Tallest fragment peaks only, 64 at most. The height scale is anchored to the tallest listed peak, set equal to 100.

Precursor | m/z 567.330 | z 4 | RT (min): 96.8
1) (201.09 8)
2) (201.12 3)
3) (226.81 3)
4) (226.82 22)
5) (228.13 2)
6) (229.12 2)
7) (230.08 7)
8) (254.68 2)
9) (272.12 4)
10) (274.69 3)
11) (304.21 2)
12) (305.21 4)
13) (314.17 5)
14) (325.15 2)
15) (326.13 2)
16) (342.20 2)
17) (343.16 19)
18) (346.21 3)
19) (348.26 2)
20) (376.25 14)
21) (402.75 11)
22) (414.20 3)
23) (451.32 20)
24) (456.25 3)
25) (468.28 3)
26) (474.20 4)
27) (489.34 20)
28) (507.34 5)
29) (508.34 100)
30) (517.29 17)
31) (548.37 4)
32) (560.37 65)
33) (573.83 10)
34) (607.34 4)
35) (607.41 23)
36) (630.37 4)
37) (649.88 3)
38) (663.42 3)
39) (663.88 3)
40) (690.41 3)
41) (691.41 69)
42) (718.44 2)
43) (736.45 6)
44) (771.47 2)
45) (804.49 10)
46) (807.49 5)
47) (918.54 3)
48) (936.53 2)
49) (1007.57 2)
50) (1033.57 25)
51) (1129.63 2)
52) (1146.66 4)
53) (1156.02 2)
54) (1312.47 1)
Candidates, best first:
#1 (+304.21)-AIAMINDIIAEAEVGK(+304.21) - confident, 99%
Modified residues: a TMTpro tag on the N-terminus and a TMTpro tag on K16; Molecular formula: C88[13C]14H174N20[15N]4O30S; Explained intensity: 80%; Cleavages seen: 15 of 15; Protein: Polyribonucleotide nucleotidyltransferase (pnp, Q6MMS2); Protein's organism: Bdellovibrio bacteriovorus; Order not fixed by the main ion series: none
Identified fragments: internal AE = 201.09; internal DI-CO = 201.12; internal IN = 228.13; internal DI = 229.12; internal ND = 230.08; y2^2 = 254.68; internal AEA = 272.12; y3^2 = 304.21; tag ion = 305.21; internal IAE = 314.17; internal DII = 342.20; internal IND = 343.16; a1 = 348.26; b1 = 376.25; y1 = 451.32; internal INDI = 456.25; internal MIND = 474.20; b2 = 489.34; y2 = 508.34; b3 = 560.37; y3 = 607.41; a4 = 663.42; b4 = 691.41; y4-H2O = 718.44; y4 = 736.45; b5 = 804.49; y5 = 807.49; b6 = 918.54; y6 = 936.53; y7 = 1007.57; b7 = 1033.57; b8-NH3 = 1129.63; b8 = 1146.66

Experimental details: Organism: Bdellovibrio bacteriovorus HD100. Protease: trypsin. The data come from Orbitrap Fusion Lumos.